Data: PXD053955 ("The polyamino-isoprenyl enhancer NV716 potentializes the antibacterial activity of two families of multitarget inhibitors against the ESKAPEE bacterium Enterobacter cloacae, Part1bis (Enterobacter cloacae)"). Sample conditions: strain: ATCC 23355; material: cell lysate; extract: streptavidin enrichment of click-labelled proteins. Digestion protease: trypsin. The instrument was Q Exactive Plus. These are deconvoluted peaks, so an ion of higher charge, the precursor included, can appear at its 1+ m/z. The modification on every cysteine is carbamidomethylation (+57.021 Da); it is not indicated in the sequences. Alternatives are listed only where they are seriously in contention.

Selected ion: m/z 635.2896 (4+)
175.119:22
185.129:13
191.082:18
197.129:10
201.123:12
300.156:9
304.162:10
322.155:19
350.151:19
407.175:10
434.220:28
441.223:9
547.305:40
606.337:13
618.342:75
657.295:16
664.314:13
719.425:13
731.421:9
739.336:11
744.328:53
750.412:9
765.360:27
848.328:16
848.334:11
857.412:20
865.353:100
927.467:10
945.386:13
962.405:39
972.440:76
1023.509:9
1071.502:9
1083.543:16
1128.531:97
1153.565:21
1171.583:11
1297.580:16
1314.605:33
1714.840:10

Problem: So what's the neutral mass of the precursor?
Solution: By the relation M = (m/z − 1.00728) × 4, M is 2537.129 Da.

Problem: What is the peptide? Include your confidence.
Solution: CGEKFENPVYWGVDLSSEHER [99%]

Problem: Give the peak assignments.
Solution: [(865.353, "b7+"), (1128.531, "y10+"), (972.440, "y8+"), (744.328, "y6+"), (962.405, "b8+"), (1314.605, "y11+"), (175.119, "y1+"), (857.412, "y7+"), (322.155, "YW-CO internal"), (350.151, "YW internal"), (1297.580, "y11-NH3+"), (848.328, "b7-NH3+"), (657.295, "y5+"), (945.386, "b8-NH3+"), (201.123, "LS internal"), (739.336, "y12++"), (197.129, "PV internal"), (407.175, "YWG internal"), (304.162, "y2+"), (1071.502, "y9+"), (441.223, "y3+")]

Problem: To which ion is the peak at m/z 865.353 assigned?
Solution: Ion b7+ is the peak at m/z 865.353: the first 7 residues (CGEKFEN), charge 1+.

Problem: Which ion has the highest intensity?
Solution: m/z 865.353 is due to b7+, that is, the first 7 residues (CGEKFEN), charge 1+.

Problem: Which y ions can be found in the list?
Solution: y1, y2, y3, y5, y6, y7, y8, y9, y10, y11 and y12.